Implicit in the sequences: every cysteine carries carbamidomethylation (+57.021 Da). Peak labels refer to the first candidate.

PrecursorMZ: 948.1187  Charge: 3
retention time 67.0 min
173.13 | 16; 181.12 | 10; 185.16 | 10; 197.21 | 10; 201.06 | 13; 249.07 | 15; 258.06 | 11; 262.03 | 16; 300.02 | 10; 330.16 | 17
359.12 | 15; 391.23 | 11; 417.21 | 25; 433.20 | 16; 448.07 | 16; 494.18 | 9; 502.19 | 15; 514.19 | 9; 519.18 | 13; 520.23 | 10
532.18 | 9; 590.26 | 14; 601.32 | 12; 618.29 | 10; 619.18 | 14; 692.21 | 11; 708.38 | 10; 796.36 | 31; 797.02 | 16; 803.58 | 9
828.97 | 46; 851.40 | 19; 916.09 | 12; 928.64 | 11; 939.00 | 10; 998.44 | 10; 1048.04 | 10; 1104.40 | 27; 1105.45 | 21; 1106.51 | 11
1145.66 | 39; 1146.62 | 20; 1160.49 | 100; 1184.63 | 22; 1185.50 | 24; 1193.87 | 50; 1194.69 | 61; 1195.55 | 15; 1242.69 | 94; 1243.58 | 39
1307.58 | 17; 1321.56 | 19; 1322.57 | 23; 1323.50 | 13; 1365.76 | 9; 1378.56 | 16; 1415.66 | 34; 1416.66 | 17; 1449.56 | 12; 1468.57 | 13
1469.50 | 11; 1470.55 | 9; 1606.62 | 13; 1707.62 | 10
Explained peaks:
  532.18 y4+
  1322.57 y11+
  1606.62 y13+ +HF
  1707.62 y14+ +T
  1145.66 y19++
  1193.87 y20++ +P
  796.36 y20+++
  1242.69 y21++ +P
  828.97 y21+++
  1321.56 y23++ +GT
  201.06 b2+ +IS
  258.06 b3+ +G
  359.12 b4+ +T
  514.19 y4-H2O+
  601.32 y5-H2O+
  173.13 a2+
  619.18 y5+ or b12++
  1323.50 y11+ M+1
Rank 1: ISGTPPPVVTWTHFGCPMEESEN[Deamidated]LR
Estimated confidence: 75%

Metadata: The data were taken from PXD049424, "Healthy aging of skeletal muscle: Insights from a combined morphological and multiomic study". The sample was prepared from Homo sapiens. Enzyme used for proteolysis: trypsin. The instrument in this experiment was Orbitrap Fusion Lumos; ions were fragmented by HCD. Fragment m/z values are accurate only to about 0.5.